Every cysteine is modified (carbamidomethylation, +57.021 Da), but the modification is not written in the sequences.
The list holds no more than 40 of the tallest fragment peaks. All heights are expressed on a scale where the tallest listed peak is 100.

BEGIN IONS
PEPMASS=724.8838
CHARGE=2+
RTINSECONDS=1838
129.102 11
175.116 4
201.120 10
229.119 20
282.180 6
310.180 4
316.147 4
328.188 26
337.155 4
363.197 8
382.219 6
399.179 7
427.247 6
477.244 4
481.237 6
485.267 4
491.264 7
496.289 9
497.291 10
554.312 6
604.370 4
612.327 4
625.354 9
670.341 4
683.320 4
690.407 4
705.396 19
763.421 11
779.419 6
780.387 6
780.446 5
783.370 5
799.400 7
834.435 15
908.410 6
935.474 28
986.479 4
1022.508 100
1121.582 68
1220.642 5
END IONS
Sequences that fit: {"EVVVSTETLQTSR": 0.99}
Intensity explained: 67%; Backbone bonds with an ion: 9 of 12; Observed mass: 1447.753 Da
Matched peaks: 175.116 = y1; 201.120 = a2; 229.119 = b2; 310.180 = b3-H2O; 328.188 = b3; 363.197 = y3; 427.247 = b4; 491.264 = y4; 705.396 = y6; 834.435 = y7; 935.474 = y8; 1022.508 = y9; 1121.582 = y10; 1220.642 = y11

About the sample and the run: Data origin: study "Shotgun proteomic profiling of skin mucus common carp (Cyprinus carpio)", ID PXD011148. The material is from Cyprinus carpio. Recorded for this sample: material: skin mucus; treatment: non-exposed control; group: non-exposed control. The digest was prepared with trypsin. Which instrument? TripleTOF 5600.